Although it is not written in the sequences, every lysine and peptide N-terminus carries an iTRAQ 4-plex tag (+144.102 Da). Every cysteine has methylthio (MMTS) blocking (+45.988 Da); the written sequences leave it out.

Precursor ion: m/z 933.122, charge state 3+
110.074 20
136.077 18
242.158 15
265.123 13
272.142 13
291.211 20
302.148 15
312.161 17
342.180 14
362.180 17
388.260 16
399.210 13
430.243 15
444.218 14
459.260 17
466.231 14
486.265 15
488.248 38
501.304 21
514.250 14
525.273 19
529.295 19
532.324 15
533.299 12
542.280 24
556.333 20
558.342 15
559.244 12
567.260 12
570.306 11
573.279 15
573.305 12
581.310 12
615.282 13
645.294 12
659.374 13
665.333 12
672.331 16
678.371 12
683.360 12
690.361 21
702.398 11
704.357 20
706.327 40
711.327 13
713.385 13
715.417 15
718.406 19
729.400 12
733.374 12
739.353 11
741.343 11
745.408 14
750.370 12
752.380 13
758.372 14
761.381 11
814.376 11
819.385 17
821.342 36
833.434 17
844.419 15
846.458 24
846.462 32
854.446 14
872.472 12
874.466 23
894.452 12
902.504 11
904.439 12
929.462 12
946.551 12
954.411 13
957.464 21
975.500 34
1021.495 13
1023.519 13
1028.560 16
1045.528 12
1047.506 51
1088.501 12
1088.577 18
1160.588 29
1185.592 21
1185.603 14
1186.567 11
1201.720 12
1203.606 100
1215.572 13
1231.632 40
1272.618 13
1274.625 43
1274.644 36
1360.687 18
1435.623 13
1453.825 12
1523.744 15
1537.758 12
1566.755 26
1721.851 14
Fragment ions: 706.327: y6, 821.342: y7, 1047.506: y9, 1160.588: y10, 1231.632: y11, 1360.687: y12, 1523.744: y13, 532.324: b2, 718.406: b4, 846.458: b5, 975.500: b6, 488.248: b6^2, 1088.577: b7, 1203.606: b8, 1274.644: b9, 1566.755: b11, 819.385: b12^2, 672.331: y12-17^2, 1185.603: b8-18, 1186.567: b8-17, 136.077: imm. Y
Candidate sequences:
1. KDGEQELDAYEALLLDVMEGDR, high
Theoretical neutral mass: 2796.3731 Da; Backbone bonds with an ion: 13 of 21; From protein: Glucose-6-phosphate 1-dehydrogenase (zwf, A0A2W1KKW3); Protein's organism: Acidithiobacillus ferrooxidans

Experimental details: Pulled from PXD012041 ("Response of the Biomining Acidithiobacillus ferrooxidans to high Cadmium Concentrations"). The analysed material came from Acidithiobacillus ferrooxidans ATCC 53993. Experimental condition: strain: ATCC 53993; material: cells; itraq mix: control (114), adapted to 100 mM CdSO4 (115), 60 min shock in 75 mM CdSO4 (116). Digestion: trypsin. The mass spectrometer was TripleTOF 5600.